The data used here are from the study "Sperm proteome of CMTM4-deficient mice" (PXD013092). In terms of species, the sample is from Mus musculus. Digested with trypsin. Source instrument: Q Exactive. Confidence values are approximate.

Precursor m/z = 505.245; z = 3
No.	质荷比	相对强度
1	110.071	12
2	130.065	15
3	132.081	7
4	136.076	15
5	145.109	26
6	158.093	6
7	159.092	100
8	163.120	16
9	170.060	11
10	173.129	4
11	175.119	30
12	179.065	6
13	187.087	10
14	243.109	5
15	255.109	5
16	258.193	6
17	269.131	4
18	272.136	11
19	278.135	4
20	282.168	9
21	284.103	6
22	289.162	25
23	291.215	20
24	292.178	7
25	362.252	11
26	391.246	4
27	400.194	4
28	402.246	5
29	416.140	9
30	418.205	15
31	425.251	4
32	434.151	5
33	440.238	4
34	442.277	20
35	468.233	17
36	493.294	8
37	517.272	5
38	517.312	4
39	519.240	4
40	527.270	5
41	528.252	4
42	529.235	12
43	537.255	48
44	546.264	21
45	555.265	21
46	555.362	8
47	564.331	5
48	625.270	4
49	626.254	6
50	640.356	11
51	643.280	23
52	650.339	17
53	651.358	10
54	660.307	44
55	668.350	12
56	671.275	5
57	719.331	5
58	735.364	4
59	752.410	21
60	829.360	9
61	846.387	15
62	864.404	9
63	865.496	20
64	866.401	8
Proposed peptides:
1. (itraq4)-HGESLWNQENR (confidence 99%)
Molecular formula: C61[13C]3H96N21[15N]O21; Monoisotopic mass: 1512.7191 Da; Share of listed intensity explained: 62%; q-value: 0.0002; From protein: Phosphoglycerate mutase 2 (Pgam2, O70250); Protein positions: 11-21; Organism: Mus musculus
Annotation:
110.071  Imm-H
145.109  whole tag
158.093  y1-NH3
159.092  Imm-W
175.119  y1
243.109  int(NQ)
269.131  b4-H2O^2
272.136  y2-NH3
278.135  b4^2
282.168  b1
289.162  y2
400.194  y3-H2O
418.205  y3
440.238  a3
468.233  b3
527.270  a4
528.252  y4-H2O
529.235  y4-NH3
537.255  b4-H2O
546.264  y4
555.265  b4
640.356  a5
643.280  y5-NH3
650.339  b5-H2O
660.307  y5
668.350  b5
829.360  y6-NH3
846.387  y6